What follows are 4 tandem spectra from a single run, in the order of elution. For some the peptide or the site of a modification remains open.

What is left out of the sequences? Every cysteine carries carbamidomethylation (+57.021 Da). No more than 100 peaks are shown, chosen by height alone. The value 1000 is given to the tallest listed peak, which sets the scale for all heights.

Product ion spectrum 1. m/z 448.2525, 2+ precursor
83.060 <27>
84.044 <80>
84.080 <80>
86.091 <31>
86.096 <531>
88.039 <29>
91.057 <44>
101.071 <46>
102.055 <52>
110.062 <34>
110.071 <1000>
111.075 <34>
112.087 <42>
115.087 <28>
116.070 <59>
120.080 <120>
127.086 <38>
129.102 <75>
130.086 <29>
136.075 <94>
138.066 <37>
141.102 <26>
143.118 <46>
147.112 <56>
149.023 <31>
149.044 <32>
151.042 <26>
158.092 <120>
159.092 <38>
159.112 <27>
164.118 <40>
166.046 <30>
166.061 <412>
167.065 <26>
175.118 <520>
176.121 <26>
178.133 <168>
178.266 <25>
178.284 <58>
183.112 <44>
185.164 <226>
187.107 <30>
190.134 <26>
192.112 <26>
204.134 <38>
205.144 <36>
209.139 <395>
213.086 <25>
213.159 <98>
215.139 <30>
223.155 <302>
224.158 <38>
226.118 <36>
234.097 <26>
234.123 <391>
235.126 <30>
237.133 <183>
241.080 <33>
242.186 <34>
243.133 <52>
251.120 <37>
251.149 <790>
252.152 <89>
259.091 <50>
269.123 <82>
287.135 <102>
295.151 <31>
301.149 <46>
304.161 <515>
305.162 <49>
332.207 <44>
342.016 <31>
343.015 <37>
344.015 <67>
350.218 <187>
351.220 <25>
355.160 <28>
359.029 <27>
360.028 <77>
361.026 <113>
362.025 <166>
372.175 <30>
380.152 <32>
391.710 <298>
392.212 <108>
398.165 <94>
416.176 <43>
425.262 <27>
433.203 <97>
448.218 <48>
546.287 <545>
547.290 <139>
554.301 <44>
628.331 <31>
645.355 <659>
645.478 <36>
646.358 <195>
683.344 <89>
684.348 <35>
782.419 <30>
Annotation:
y1: 175.118
y2: 304.161
y3: 433.203
y4: 546.287
y5: 645.355
y6: 782.419
y6^2: 391.710
b2: 251.149
b3: 350.218
y1-17: 158.092
y2-17: 287.135
y3-17: 416.176
y5-17: 628.331
b3-18: 332.207
a2: 223.155
internal VI-28: 185.164
internal HV-28: 209.139
internal VI: 213.159
internal IE-28: 215.139
internal HV: 237.133
internal EE-18: 241.080
internal IE: 243.133
internal EE: 259.091
internal IEE: 372.175
immonium E-18: 84.044
immonium L/I: 86.096
immonium E: 102.055
immonium H: 110.071
immonium R-17: 112.087
immonium H 13C: 111.075
y1 13C: 176.121
a2 13C: 224.158
b2 13C: 252.152
y2 13C: 305.162
b3 13C: 351.220
y6^2 13C: 392.212
y4 13C: 547.290
y5 13C: 646.358
Plausible peptides:
#1 LHVIEER: 0.99
Mods: none | Mass error: -2.1 ppm | Cleavages seen: 6 of 6 | Protein match: Amyloid beta precursor like protein 2 (APLP2, Q06481) | Observed mass: 894.490 Da

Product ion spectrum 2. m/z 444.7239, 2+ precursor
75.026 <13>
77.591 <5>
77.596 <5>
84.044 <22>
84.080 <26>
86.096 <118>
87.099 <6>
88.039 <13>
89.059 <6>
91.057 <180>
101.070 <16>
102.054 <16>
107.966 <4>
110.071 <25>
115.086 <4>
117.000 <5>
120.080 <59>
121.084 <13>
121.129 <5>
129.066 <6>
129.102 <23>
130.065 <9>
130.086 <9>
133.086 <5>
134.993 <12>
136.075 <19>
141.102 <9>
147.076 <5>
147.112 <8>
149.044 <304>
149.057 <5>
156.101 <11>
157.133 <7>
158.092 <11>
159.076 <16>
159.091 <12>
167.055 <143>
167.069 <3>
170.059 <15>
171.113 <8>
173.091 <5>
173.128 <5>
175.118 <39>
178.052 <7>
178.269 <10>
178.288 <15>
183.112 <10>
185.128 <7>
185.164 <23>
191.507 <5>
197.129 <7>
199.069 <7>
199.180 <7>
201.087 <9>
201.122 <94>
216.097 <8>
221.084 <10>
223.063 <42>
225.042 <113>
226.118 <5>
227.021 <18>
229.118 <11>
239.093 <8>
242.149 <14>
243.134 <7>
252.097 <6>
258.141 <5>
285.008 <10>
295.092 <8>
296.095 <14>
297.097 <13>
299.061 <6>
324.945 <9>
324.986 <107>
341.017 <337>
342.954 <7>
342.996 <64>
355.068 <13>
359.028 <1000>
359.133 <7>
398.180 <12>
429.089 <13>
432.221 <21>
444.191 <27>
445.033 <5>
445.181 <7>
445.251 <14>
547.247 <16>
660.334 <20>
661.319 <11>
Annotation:
y1: 175.118
y3: 432.221
y4: 547.247
y5: 660.334
b2: 229.118
y1-17: 158.092
a1: 88.039
a2: 201.122
immonium E-18: 84.044
immonium L/I: 86.096
immonium Q: 101.070
immonium E: 102.054
immonium L/I 13C: 87.099
Plausible peptides:
#1 DILDQER: 0.50
#2 anything else: 0.50
Observed mass: 887.433 Da

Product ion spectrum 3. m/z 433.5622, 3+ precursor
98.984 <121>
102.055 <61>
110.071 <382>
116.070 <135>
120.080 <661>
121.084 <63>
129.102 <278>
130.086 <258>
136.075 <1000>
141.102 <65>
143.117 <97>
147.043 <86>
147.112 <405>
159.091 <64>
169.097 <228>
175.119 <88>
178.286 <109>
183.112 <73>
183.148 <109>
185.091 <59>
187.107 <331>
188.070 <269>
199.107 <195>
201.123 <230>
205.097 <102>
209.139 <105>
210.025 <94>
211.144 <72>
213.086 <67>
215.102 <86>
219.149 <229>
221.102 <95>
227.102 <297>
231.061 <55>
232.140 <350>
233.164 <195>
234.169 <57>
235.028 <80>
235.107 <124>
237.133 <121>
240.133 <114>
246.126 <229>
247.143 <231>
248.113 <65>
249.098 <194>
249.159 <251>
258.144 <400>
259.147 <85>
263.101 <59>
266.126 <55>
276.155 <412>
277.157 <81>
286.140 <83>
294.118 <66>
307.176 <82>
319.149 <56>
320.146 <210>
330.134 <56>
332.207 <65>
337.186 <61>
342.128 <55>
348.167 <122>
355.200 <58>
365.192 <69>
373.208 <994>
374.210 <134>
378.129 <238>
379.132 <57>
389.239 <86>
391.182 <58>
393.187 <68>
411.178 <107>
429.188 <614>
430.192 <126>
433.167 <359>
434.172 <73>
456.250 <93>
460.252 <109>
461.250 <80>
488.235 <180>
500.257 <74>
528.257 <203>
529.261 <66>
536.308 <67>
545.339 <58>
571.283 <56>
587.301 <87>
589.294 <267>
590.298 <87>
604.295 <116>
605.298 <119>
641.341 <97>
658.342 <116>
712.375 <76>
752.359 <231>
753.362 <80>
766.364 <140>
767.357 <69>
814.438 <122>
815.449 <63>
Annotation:
y1: 147.112
y2: 276.155
y3: 373.208
y3^2: 187.107
y4: 488.235
y5: 587.301
y6: 658.342
b3: 429.188
b4: 528.257
b5: 641.341
b6: 712.375
y1-18: 129.102
y1-17: 130.086
y2-18: 258.144
y3-18: 355.200
b3-18: 411.178
a4: 500.257
internal AVD: 286.140
internal DPE: 342.128
internal QHV: 365.192
immonium E: 102.055
immonium H: 110.071
immonium Y: 136.075
y2-18 13C: 259.147
y2 13C: 277.157
y3 13C: 374.210
b3 13C: 430.192
b4 13C: 529.261
Plausible peptides:
#1 YQHVLAVDPEK: 0.99
Mods: none | Mass error: -1.4 ppm | Cleavages seen: 8 of 10 | Protein match: Amyloid beta precursor like protein 2 (APLP2, Q06481) | Observed mass: 1297.665 Da

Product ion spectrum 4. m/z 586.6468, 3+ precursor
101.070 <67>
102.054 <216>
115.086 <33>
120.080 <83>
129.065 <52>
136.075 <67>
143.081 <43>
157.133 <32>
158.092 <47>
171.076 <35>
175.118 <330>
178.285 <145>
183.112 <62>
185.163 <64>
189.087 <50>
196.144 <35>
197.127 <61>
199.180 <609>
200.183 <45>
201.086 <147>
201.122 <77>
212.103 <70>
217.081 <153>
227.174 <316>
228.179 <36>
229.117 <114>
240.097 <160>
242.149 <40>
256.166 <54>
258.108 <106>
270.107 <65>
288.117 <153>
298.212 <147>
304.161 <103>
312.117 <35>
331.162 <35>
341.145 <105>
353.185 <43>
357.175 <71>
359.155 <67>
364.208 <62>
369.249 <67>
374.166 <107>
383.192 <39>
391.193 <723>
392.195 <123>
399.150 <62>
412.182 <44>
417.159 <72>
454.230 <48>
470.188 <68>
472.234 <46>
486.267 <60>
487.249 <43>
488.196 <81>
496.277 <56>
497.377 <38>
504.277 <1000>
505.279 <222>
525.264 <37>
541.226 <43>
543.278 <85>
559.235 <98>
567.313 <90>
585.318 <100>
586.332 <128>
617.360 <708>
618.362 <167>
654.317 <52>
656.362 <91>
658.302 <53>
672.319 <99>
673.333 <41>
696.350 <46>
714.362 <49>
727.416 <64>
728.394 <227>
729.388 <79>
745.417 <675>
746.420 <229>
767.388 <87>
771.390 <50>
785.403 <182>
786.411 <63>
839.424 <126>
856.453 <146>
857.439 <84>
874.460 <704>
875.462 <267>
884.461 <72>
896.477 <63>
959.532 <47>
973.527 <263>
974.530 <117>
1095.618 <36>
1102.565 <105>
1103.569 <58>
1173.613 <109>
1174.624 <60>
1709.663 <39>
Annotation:
y1: 175.118
y2: 304.161
y3: 391.193
y4: 504.277
y5: 617.360
y6: 745.417
y7: 874.460
y8: 973.527
y9: 1102.565
y10: 1173.613
b2: 227.174
b3: 298.212
b4: 369.249
b7: 656.362
b8: 785.403
y1-17: 158.092
y3-17: 374.166
y4-18: 486.267
y4-17: 487.249
y6-17: 728.394
y6-18^2: 364.208
y7-18: 856.453
y7-17: 857.439
y9-17^2: 543.278
b6-18: 567.313
b8-18: 767.388
a2: 199.180
internal AA-28: 115.086
internal AA: 143.081
internal LS-18: 183.112
internal SE-28: 189.087
internal EA: 201.086
internal LS: 201.122
internal SE: 217.081
internal EV: 229.117
internal EQ-18: 240.097
internal QL: 242.149
internal LAA: 256.166
internal EQ: 258.108
internal ASE-18: 270.107
internal ASE: 288.117
internal VEQ: 357.175
internal AASE: 359.155
internal SEAE: 417.159
immonium Q: 101.070
immonium E: 102.054
a2 13C: 200.183
b2 13C: 228.179
y3 13C: 392.195
y4 13C: 505.279
y5 13C: 618.362
y6 13C: 746.420
b8 13C: 786.411
y7 13C: 875.462
y8 13C: 974.530
y9 13C: 1103.569
y10 13C: 1174.624
Plausible peptides:
#1 LLAASEAEVEQLLSER: 0.99
Mods: none | Mass error: -1.2 ppm | Cleavages seen: 13 of 15 | Protein match: Legumain (LGMN, Q99538) | Observed mass: 1756.919 Da

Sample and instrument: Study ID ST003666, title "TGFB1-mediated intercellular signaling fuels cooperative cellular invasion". The analysed material came from Homo sapiens. Experimental condition: material: conditioned medium; strain: follower subpopulation. Digested with trypsin. Fragment spectra were generated by HCD and measured on Thermo Orbitrap Fusion Lumos Tribrid.